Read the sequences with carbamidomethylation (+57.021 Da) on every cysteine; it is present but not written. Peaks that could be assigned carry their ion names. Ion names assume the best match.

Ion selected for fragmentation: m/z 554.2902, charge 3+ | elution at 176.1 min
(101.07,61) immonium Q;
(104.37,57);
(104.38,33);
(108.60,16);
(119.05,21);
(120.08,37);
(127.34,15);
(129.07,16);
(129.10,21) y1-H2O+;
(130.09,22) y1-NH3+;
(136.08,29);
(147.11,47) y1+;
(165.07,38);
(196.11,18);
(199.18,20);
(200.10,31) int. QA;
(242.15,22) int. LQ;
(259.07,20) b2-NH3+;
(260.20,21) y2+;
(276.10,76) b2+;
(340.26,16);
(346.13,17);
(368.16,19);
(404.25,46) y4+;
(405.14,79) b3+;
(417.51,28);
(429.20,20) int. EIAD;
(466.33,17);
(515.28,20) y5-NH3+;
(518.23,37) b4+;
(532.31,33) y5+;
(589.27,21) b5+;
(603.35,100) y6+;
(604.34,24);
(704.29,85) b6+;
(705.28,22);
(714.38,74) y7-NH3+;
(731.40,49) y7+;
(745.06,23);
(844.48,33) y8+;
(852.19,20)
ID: M(+15.99)QEIADILQAQGSLK
Assignment confidence: 99%
PTMs: oxidation on M1; Elemental formula: C70H121N19O25S; Calculated monoisotopic mass: 1659.8502 Da; Error: -0.8 ppm; Matched intensity: 65%; Cleavages seen: 12 of 14; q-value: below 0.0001; Protein: NMT1/THI5-like protein (L490_2849, A0ABR4RBE6); Residues: 295-309; Taxon: Bordetella bronchiseptica; Measured neutral mass: 1659.849 Da; Order taken from the database: M1-Q2, G12-S13

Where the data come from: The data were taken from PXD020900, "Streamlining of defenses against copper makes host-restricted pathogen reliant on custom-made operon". Sample origin: Bordetella bronchiseptica. The sample: material: cells; medium: Stainer-Scholte medium. The peptides result from digestion with trypsin. What were the spectra measured on? Q Exactive.